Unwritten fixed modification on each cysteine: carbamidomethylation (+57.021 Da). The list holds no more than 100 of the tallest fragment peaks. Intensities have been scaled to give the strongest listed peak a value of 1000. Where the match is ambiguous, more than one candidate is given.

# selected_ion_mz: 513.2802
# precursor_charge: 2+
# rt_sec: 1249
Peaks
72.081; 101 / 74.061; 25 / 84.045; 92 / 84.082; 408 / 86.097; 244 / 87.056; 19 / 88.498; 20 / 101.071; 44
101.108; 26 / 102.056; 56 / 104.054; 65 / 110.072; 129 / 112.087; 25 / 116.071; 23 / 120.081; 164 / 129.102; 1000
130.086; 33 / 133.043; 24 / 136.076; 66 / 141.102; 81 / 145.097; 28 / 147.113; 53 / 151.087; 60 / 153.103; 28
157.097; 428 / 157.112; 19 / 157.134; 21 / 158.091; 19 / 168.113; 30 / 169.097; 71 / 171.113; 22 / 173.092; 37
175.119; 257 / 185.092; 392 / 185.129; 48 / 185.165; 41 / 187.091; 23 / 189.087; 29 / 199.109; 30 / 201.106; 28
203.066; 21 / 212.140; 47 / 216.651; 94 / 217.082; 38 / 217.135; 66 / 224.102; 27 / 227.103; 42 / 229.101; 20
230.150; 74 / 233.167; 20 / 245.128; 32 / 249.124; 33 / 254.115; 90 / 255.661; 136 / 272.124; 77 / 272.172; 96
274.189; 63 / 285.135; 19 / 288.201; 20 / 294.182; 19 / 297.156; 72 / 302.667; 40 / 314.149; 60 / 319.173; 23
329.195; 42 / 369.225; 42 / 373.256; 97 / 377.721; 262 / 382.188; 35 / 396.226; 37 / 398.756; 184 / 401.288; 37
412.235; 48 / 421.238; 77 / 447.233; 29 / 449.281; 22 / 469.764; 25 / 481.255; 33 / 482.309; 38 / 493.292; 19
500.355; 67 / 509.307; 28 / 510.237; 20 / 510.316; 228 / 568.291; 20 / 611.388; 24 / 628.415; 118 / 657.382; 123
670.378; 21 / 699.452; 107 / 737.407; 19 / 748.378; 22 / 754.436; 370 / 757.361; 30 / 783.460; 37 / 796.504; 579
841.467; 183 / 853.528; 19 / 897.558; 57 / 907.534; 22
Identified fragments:
72.081 → imm. V
110.072 → imm. H
112.087 → imm. R-NH3
120.081 → imm. F
157.097 → a2
158.091 → y1-NH3
175.119 → y1
185.092 → b2
254.115 → b3-H2O
255.661 → y4^2
272.124 → b3
274.189 → y2
329.195 → y5^2
373.256 → y3
377.721 → y6^2
382.188 → internal PFH
412.235 → y7-H2O^2
421.238 → y7^2
469.764 → y8^2
481.255 → internal PFHV
493.292 → y4-NH3
510.316 → y4
657.382 → y5
737.407 → y6-NH3
754.436 → y6
841.467 → y7
First choice: SPSPFHVVR (very high, 99%)
Chemical formula: C47H72N14O12; Calculated mass: 1024.5454 Da; Precursor error: +0.4 ppm; Intensity explained: 40%; Backbone bonds with an ion: 8 of 8; Source protein: Aspartyl aminopeptidase (EmuJ_001083400, A0A068YIJ3); Organism: Echinococcus multilocularis; Order not shown by the fragments: none
Likely co-fragmented peptide: KTPAQVLLR (2+), giving b2 230.150, y2 288.201, y3 401.288, y4 500.355, y5 628.415, y6 699.452, y7 796.504

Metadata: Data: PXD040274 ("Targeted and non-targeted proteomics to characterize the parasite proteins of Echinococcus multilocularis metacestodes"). The analysed material came from Echinococcus multilocularis. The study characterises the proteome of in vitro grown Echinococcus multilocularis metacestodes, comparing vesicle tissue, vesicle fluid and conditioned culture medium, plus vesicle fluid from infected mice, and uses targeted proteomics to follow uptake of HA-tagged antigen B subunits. The sample: material: metacestode vesicle tissue; method: nanoLC C18, Q Exactive, data-dependent label-free. Protein cleavage by trypsin. Precursor fragmentation: HCD.